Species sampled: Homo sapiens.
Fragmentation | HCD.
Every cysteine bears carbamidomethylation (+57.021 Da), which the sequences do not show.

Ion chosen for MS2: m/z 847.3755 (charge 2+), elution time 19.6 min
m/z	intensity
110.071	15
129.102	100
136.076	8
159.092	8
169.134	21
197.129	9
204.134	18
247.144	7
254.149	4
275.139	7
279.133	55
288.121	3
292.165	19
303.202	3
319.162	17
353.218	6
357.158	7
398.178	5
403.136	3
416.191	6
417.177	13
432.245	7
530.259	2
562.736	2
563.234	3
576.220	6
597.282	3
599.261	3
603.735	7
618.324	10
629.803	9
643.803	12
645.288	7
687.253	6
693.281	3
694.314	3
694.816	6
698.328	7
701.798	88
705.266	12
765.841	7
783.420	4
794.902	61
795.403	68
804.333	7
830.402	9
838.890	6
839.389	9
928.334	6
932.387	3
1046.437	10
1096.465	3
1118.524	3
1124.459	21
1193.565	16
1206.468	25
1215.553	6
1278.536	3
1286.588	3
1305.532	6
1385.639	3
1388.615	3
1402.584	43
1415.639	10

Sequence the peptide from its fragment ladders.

Precursor m/z 847.3755 at 2+ works out to 1692.736 Da neutral mass.

In the y series, reading runs from the C-terminus and begins at water plus a proton (19.018):
y2 279.133: +260.115 = perhaps L/I + M(+15.99), or P + Y (order unknown)
y3 416.191: +137.058 = H
y4 576.220: +160.029 = C(+57.02)
y5 705.266: +129.046 = E
y6 804.333: +99.067 = V
y7 932.387: +128.054 = Q
y8 1046.437: +114.050 = N
y9 1206.468: +160.031 = C(+57.02)
y10 1305.532: +99.064 = V
y11 1402.584: +97.052 = P
From the last y ion up to MH+: 291.16 = perhaps K + Y (order unknown)

For the b series, read from the N-terminus and start from a proton (1.007):
b2 292.165: +291.158 = perhaps K + Y (order unknown)
b(n) 1118.524: +826.359 = a stretch of undetermined residues
b(n) 1278.536: +160.012 = C(+57.02)
MH+ minus water minus the last b ion: 397.20 = a stretch of undetermined residues

These steps get as far as [gap 291.158]PVCNQVECH[gap 260.115], leaving the gaps open.

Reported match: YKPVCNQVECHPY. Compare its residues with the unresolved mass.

The gap of 291.158 is YK, calculated 291.158.
The gap of 260.115 is PY, calculated 260.116.
Its calculated mass is 1692.739 Da, and the precursor gives 1692.736.

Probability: 99%
What each peak is: 110.071 (imm. H), 136.076 (imm. Y), 169.134 (internal PV-CO), 197.129 (internal PV), 275.139 (b2-NH3), 279.133 (y2), 292.165 (b2), 357.158 (internal PVC), 403.136 (internal CNQ), 416.191 (y3), 576.220 (y4), 599.261 (internal PVCNQ), 603.735 (y9++), 687.253 (y5-H2O), 693.281 (y11-NH3++), 698.328 (internal PVCNQV), 701.798 (y11++), 705.266 (y5), 765.841 (y12++), 804.333 (y6), 932.387 (y7), 1046.437 (y8), 1118.524 (b9), 1206.468 (y9), 1278.536 (b10), 1305.532 (y10), 1402.584 (y11)